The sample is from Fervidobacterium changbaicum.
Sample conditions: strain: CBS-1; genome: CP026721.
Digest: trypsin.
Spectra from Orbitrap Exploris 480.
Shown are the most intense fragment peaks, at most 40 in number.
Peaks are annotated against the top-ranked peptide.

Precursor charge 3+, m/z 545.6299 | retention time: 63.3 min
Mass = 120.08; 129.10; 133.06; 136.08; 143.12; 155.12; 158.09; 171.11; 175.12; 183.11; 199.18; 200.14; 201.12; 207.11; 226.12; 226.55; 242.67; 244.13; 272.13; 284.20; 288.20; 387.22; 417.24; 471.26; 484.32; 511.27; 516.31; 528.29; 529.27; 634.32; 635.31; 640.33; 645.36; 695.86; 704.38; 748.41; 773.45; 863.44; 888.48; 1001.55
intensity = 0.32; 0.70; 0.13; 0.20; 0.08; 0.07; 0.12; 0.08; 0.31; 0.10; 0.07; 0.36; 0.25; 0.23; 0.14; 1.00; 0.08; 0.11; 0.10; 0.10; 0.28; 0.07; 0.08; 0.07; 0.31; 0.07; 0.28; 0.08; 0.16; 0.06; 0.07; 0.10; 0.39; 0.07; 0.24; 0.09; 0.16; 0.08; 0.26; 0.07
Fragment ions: 175.12 (y1 +R) | 288.20 (y2 +L) | 417.24 (y3 +E) | 516.31 (y4 +V) | 645.36 (y5 +E) | 773.45 (y6 +K) | 387.22 (y6^2) | 888.48 (y7 +D) | 1001.55 (y8 +I) | 640.33 (y10^2 +DY) | 704.38 (y11^2 +K) | 471.26 (b4) | 634.32 (b5 +Y) | 158.09 (y1-NH3) | 695.86 (y11-NH3^2) | 200.14 (a2) | 244.13 (internal KD) | 136.08 (imm. Y)
Candidate sequences:
1. NLKDYIDKEVELR: almost certain, 99%
Modifications: none
Formula: C72H119N19O24
Error: +0.2 ppm
From protein: Asparagine--tRNA ligase (asnS, A0ABX5QS12)
Protein's organism: Fervidobacterium changbaicum
Residues the ladder does not order: N1-L2